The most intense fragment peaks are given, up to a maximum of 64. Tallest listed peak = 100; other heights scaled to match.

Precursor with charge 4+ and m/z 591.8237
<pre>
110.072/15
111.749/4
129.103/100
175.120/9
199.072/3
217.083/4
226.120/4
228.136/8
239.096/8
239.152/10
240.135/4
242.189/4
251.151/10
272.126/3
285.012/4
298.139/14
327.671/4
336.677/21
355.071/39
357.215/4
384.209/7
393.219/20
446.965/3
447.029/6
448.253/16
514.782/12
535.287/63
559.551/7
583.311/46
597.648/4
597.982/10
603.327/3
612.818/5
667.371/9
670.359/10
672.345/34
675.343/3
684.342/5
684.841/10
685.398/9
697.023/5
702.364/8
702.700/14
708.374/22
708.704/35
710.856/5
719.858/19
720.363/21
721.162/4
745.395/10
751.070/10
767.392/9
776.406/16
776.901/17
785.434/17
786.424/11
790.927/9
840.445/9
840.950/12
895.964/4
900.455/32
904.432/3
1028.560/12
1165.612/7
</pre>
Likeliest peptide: IKDTVQKLASDHKDIHSSVSR
How sure: firm
Mods: none | Intensity explained: 64% | Residues whose order the peaks leave open: T4-V5, S10-D11, S18-S20
Annotation:
<pre>
110.072/15 [immonium H]
111.749/4 [?]
129.103/100 [?]
175.120/9 [y1]
199.072/3 [internal DT-H2O]
217.083/4 [internal DT]
226.120/4 [?]
228.136/8 [internal VQ]
239.096/8 [?]
239.152/10 [?]
240.135/4 [?]
242.189/4 [b2]
251.151/10 [internal IH]
272.126/3 [?]
285.012/4 [?]
298.139/14 [?]
327.671/4 [y6-H2O 2+]
336.677/21 [y6 2+]
355.071/39 [?]
357.215/4 [b3]
384.209/7 [y7-H2O 2+]
393.219/20 [y7 2+]
446.965/3 [?]
447.029/6 [?]
448.253/16 [y4]
514.782/12 [y9 2+]
535.287/63 [y5]
559.551/7 [?]
583.311/46 [y10 2+]
597.648/4 [?]
597.982/10 [?]
603.327/3 [y16 3+]
612.818/5 [?]
667.371/9 [b6-H2O]
670.359/10 [?]
672.345/34 [y6]
675.343/3 [y12-H2O 2+]
684.342/5 [y12 2+]
684.841/10 [?]
685.398/9 [b6]
697.023/5 [?]
702.364/8 [?]
702.700/14 [?]
708.374/22 [y19 3+]
708.704/35 [y19 3+ 13C]
710.856/5 [y13-H2O 2+]
719.858/19 [y13 2+]
720.363/21 [y13 2+ 13C]
721.162/4 [?]
745.395/10 [?]
751.070/10 [y20 3+]
767.392/9 [y14-H2O 2+]
776.406/16 [y14 2+]
776.901/17 [y14 2+ 13C]
785.434/17 [y7]
786.424/11 [?]
790.927/9 [?]
840.445/9 [y15 2+]
840.950/12 [y15 2+ 13C]
895.964/4 [y16-NH3 2+]
900.455/32 [y8]
904.432/3 [?]
1028.560/12 [y9]
1165.612/7 [y10]
</pre>

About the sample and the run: The specimen is from Homo sapiens. The enzyme used for digestion was trypsin. Fragmentation by HCD.